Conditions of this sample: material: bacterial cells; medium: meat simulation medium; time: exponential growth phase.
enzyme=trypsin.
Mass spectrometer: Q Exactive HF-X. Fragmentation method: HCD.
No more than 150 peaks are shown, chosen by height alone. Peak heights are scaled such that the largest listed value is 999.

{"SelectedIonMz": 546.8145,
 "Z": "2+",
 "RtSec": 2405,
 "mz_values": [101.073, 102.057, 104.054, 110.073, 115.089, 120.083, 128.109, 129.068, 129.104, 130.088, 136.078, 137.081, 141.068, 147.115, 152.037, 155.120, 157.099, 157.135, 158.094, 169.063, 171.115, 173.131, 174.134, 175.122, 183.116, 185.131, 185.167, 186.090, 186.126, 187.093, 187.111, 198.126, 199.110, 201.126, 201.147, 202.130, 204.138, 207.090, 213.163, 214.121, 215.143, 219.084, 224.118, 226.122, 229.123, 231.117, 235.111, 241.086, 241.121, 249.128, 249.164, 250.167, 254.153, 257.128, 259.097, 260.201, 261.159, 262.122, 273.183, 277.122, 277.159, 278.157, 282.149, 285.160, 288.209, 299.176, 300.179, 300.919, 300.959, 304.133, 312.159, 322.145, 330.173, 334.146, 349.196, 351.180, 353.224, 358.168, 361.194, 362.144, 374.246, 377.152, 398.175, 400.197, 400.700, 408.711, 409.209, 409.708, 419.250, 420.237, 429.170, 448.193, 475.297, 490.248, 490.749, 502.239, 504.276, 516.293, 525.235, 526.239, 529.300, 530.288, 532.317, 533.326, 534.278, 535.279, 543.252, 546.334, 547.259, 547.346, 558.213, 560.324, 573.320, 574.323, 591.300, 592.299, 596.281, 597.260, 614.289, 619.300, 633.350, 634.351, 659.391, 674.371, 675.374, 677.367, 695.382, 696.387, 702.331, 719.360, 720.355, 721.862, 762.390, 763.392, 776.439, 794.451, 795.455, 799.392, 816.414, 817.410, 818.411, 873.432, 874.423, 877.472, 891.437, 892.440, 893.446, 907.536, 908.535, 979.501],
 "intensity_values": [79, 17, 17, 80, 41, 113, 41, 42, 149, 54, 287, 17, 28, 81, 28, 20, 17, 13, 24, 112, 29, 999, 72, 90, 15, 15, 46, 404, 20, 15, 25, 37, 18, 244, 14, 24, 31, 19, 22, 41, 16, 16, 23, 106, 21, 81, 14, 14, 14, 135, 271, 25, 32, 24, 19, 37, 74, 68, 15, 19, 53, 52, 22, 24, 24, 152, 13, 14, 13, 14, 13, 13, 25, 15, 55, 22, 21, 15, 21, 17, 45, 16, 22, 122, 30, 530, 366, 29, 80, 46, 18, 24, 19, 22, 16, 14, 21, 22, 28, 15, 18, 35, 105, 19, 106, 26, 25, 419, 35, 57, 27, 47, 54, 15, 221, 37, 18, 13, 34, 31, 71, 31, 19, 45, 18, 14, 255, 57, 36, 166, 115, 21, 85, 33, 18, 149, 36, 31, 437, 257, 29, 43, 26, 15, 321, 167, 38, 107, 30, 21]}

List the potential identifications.
GQLVYGTLGGK, probability 99%

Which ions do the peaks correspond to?
101.073 → Q immonium
129.104 → y1-H2O
130.088 → y1-NH3
136.078 → Y immonium
137.081 → Y immonium 13C
147.115 → y1
158.094 → a2
169.063 → b2-NH3
186.090 → b2
186.126 → y2-H2O
187.093 → b2 13C
187.111 → y2-NH3
204.138 → y2
261.159 → y3
282.149 → b3-NH3
299.176 → b3
300.179 → b3 13C
304.133 → int. YGT-H2O
322.145 → int. YGT
374.246 → y4
475.297 → y5
532.317 → y6
533.326 → y6 13C
677.367 → y7-H2O
695.382 → y7
696.387 → y7 13C
776.439 → y8-H2O
794.451 → y8
795.455 → y8 13C
907.536 → y9
908.535 → y9 13C

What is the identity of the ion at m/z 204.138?
m/z 204.138 is identified as y2, representing the last 2 residues (GK), charge 1+.

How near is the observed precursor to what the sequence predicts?
Referenced to the computed m/z of 546.8060, the error is +15.5 ppm.